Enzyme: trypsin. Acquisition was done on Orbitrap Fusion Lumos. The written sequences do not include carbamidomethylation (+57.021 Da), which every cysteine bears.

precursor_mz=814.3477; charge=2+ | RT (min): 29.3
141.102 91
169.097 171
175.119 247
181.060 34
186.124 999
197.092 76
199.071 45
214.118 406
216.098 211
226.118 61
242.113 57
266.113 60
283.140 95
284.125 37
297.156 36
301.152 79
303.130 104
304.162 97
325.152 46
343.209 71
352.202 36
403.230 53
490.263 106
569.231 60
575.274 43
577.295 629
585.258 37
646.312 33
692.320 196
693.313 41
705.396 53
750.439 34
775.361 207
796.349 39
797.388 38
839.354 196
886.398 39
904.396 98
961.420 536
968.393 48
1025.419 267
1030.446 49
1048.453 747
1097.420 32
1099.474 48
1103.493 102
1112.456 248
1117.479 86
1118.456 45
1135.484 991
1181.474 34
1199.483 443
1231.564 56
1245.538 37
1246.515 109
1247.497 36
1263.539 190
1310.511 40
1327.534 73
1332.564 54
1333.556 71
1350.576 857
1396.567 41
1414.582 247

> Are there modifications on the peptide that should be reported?
Yes: oxidation on M9.

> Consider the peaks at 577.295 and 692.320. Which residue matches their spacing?
The step is 115.025; aspartate (D) has residue mass 115.027 and matches it.

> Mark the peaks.
a(2) = 186.124; y(11)-CH4SO = 1135.484; y(13)-CH4SO = 1350.576; y(10)-CH4SO = 1048.453; y(5) = 577.295; y(9)-CH4SO = 961.420; y(11) = 1199.483; b(2) = 214.118; y(9) = 1025.419; y(10) = 1112.456; y(1) = 175.119; y(13) = 1414.582; int(SQ) = 216.098; y(7)-CH4SO = 775.361; y(7) = 839.354; y(6) = 692.320; y(12)-CH4SO = 1263.539; y(4) = 490.263; int(SQS) = 303.130; y(8)-CH4SO = 904.396; y(2) = 304.162; b(3)-H2O = 283.140; b(3) = 301.152; b(2)-NH3 = 197.092; y(12) = 1327.534; y(3) = 403.230; y(8) = 968.393; y(13)-H2O = 1396.567; y(12)-NH3 = 1310.511; b(3)-NH3 = 284.125; b(6)-H2O = 585.258; y(11)-H2O = 1181.474

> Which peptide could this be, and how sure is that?
- NVSQSSGEM[Oxidation]DSSVER	almost certain, 99%